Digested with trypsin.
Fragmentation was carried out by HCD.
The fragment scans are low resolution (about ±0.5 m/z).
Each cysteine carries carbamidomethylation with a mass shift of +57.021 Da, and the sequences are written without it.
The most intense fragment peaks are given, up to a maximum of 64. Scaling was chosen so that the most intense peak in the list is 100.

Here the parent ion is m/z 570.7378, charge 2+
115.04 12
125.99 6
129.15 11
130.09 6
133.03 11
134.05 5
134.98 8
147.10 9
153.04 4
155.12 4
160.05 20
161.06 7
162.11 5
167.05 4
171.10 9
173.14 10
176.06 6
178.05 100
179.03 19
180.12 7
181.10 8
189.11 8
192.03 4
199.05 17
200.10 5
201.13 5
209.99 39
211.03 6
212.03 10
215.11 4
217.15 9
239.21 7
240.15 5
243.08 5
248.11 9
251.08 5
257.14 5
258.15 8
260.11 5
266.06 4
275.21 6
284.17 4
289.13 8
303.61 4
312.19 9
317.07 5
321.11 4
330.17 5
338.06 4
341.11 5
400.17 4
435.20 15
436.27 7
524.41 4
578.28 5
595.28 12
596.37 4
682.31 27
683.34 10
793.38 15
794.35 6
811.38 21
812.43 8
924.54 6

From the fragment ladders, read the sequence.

The precursor at m/z 570.7378 with charge 2+ has a neutral mass of 1139.461 Da.

y ladder (C-terminus first), start = water + proton (19.018):
y1 147.10: +128.08 = K/Q
y2 275.21: +128.11 = K/Q
y3 435.20: +159.99 = C(+57.02)
y4 595.28: +160.08 = C(+57.02)
y5 682.31: +87.03 = S
y6 811.38: +129.07 = E
y7 924.54: +113.16 = L/I
Gap between the last y ion and the whole peptide (MH+): 215.93 = a gap (could be D + T, or E + S, in either order)

Beginning at a proton (1.007), read the b ions from the N-terminus:
b2 217.15: +216.14 = a gap (could be D + T, or E + S, in either order)
b3 330.17: +113.02 = L/I

The steps fix {216.14}LESCC(K/Q)(K/Q), where a mass stands for residues that they leave open. L is written for L/I.

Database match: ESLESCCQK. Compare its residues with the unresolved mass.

ES accounts for the 216.14 gap (calc. 216.075).
Its calculated mass is 1139.459 Da, and the precursor gives 1139.461.

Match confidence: 99%
Peaks accounted for: 147.10 y1, 275.21 y2, 435.20 y3, 595.28 y4, 682.31 y5, 811.38 y6, 924.54 y7, 217.15 b2, 330.17 b3, 129.15 y1-H2O, 257.14 y2-H2O, 258.15 y2-NH3, 578.28 y4-NH3, 793.38 y6-H2O, 199.05 b2-H2O, 312.19 b3-H2O, 189.11 a2, 596.37 y4 13C, 683.34 y5 13C, 812.43 y6 13C